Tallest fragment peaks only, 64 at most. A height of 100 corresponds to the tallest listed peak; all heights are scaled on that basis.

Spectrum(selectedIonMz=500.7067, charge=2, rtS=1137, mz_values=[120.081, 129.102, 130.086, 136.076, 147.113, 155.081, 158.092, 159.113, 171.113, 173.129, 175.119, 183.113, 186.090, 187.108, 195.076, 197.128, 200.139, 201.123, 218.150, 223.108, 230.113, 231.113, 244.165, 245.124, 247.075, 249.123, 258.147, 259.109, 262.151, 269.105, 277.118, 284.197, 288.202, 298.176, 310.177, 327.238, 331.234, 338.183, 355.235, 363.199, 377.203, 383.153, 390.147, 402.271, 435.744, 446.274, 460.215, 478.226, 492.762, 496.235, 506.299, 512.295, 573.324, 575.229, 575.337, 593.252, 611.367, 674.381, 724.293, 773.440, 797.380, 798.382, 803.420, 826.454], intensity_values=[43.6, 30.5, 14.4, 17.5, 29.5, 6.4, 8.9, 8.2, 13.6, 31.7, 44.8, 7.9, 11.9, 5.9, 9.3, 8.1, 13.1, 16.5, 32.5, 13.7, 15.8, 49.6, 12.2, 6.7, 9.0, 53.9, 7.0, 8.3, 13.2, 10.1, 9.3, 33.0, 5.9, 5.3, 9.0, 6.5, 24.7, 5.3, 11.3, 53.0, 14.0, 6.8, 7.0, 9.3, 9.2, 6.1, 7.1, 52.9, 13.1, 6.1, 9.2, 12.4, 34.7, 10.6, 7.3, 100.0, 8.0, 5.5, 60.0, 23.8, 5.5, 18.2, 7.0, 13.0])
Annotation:
Imm-F	120.081
y1-17	158.092
y1	175.119
y2-17	245.124
int. MD	247.075
a2	249.123
b2-18	259.109
y2	262.151
b2	277.118
y3	363.199
b3-18	390.147
y4-18	460.215
y4	478.226
y5	593.252
y6	724.293
Sequence: EFMDDTSR
Certainty: 99%
Alternatives: none found
Theoretical neutral mass: 999.3968 Da
Precursor error: +2.1 ppm
Share of listed intensity explained: 41%
Bond coverage: 6 of 7
Source protein: Small ribosomal subunit protein eS28 (RPS28, P62857)
Protein positions: 33-40
Observed mass: 999.399 Da
Specificity: one end was not made by the enzyme
Order not shown by the fragments: E1-F2

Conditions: Taxonomy: Homo sapiens. Sample details: strain: HBMEC (human brain microvascular endothelial cells). Enzyme used for proteolysis: trypsin. The instrument was Q Exactive HF, and the fragmentation method was HCD.